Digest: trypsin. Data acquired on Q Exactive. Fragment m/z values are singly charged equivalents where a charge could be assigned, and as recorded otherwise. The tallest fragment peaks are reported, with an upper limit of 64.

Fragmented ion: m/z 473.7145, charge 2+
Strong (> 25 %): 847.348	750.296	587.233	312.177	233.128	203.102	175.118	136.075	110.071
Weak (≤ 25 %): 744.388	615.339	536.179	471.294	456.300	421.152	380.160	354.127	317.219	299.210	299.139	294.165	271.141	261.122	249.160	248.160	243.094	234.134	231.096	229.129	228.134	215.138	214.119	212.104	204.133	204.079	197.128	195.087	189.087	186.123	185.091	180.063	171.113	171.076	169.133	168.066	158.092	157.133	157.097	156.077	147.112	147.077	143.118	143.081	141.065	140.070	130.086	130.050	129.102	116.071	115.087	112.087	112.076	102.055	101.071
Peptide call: VPYC[+57.0215]DHR
Posterior probability: 0.95
Next best: nothing close
PTMs: carbamidomethylation on C4; Backbone bonds with an ion: 5 of 6; Precursor neutral mass: 945.414 Da
Ion assignments: y1 175.118 | y2 312.177 | y4 587.233 | y5 750.296 | y6 847.348 | b2 197.128 | y1-NH3 158.092 | y2-H2O 294.165 | a2 169.133 | int(PY-CO) 233.128 | int(PY) 261.122 | int(PYC[+57.0215]) 421.152 | int(PYC[+57.0215]D) 536.179 | immonium H 110.071 | immonium R-NH3 112.087 | immonium Y 136.075 | int(PY-CO) isotope 234.134